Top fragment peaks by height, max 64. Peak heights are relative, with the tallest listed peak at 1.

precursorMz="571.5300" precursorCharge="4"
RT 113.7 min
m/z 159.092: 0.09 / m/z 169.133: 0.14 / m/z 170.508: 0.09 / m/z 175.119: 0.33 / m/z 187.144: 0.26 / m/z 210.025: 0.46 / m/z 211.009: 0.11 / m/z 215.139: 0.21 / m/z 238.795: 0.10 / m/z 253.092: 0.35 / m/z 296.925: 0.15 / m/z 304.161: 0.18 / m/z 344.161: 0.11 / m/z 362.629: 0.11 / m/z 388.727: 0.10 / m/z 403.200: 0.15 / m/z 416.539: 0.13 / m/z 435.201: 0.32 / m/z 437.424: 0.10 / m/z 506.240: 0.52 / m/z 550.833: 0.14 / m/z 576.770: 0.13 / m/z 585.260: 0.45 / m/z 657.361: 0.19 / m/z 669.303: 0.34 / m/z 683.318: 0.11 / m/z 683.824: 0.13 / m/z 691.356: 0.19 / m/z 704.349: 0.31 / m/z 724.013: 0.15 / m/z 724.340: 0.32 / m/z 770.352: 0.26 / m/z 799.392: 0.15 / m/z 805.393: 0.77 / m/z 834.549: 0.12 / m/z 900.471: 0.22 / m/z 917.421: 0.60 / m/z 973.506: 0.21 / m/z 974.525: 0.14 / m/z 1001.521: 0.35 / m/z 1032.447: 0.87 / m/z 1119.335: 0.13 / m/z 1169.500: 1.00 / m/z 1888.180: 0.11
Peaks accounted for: 175.12 = y1, 187.14 = a2, 215.14 = b2, 253.09 = internal HD, 304.16 = y2, 435.20 = y3, 506.24 = y4, 585.26 = y9(2+), 657.36 = b6, 669.30 = y5, 683.32 = y11(2+), 683.82 = y11(2+) iso1, 724.01 = y18(3+), 770.35 = y6, 799.39 = b14-17(2+), 900.47 = b8-18, 917.42 = y7, 1032.45 = y8, 1169.50 = y9
First choice: ITTRGQFNPVHDFTYAMER, probability 99%
Chemical formula: C101H151N29O30S
Precursor error: +0.3 ppm
Matched intensity: 58%
Backbone bonds with an ion: 13 of 18
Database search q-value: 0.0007
Protein: Mitochondrial SSU ribosomal protein (ECC02_002768, A0A7J6YC73)
Location: 39-57
Protein's organism: Trypanosoma cruzi
Observed mass: 2282.091 Da
Termini: one end was not made by the enzyme

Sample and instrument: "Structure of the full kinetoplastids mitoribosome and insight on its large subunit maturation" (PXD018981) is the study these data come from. Organisms in this study: Leishmania tarentolae and Trypanosoma cruzi cruzi. Protease: trypsin. Tandem mass spectra were obtained on Q Exactive.